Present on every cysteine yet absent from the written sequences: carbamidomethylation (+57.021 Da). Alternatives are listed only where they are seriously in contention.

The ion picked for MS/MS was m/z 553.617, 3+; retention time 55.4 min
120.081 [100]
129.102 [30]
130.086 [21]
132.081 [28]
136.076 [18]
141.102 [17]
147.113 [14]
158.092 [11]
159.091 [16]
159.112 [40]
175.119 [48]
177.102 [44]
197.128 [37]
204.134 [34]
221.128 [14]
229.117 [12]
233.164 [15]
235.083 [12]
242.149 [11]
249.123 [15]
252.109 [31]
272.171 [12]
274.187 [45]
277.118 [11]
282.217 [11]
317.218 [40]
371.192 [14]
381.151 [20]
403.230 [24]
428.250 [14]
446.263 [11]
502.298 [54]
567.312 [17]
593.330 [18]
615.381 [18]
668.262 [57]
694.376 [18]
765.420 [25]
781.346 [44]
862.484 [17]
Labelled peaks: nothing assigned
Rank 1: not identified
Measured neutral mass: 1657.829 Da

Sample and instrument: Taxonomy: Escherichia coli. The digesting enzyme was trypsin. Data were collected with HCD fragmentation on Q Exactive.